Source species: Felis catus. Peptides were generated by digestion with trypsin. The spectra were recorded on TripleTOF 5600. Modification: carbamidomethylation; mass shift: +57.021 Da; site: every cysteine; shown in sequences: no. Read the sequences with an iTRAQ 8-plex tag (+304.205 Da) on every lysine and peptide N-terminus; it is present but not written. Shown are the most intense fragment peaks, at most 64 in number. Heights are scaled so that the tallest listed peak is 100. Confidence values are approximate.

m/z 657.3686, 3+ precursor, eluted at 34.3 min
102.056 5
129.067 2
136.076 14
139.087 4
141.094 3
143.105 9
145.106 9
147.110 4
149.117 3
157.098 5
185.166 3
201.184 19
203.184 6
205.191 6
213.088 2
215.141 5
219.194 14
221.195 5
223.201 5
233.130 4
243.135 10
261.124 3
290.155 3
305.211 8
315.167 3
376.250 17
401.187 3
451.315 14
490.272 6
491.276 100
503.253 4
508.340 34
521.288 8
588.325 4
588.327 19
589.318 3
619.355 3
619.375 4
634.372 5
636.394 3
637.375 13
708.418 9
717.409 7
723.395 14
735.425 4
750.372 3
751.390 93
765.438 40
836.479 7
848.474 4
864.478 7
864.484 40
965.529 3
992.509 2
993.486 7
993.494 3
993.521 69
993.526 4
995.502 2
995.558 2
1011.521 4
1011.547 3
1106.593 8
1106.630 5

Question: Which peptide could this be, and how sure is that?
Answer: ADPYIEIVGAEGK (very strong)

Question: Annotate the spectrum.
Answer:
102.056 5 imm(E)
129.067 2 GA internal
136.076 14 imm(Y)
139.087 4 unassigned
141.094 3 unassigned
143.105 9 unassigned
145.106 9 unassigned
147.110 4 unassigned
149.117 3 unassigned
157.098 5 VG internal
185.166 3 unassigned
201.184 19 unassigned
203.184 6 unassigned
205.191 6 unassigned
213.088 2 DP internal
215.141 5 unassigned
219.194 14 unassigned
221.195 5 unassigned
223.201 5 unassigned
233.130 4 unassigned
243.135 10 IE internal
261.124 3 PY internal
290.155 3 unassigned
305.211 8 whole tag
315.167 3 unassigned
376.250 17 b1
401.187 3 unassigned
451.315 14 y1
490.272 6 unassigned
491.276 100 b2
503.253 4 unassigned
508.340 34 y2
521.288 8 unassigned
588.325 4 unassigned
588.327 19 b3
589.318 3 unassigned
619.355 3 unassigned
619.375 4 y3-H2O
634.372 5 unassigned
636.394 3 unassigned
637.375 13 y3
708.418 9 y4
717.409 7 unassigned
723.395 14 a4
735.425 4 unassigned
750.372 3 unassigned
751.390 93 b4
765.438 40 y5
836.479 7 a5
848.474 4 unassigned
864.478 7 b5
864.484 40 unassigned
965.529 3 unassigned
992.509 2 unassigned
993.486 7 unassigned
993.494 3 unassigned
993.521 69 b6
993.526 4 unassigned
995.502 2 unassigned
995.558 2 unassigned
1011.521 4 unassigned
1011.547 3 unassigned
1106.593 8 b7
1106.630 5 y8

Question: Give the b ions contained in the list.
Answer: b1, b2, b3, b4, b5, b6 and b7.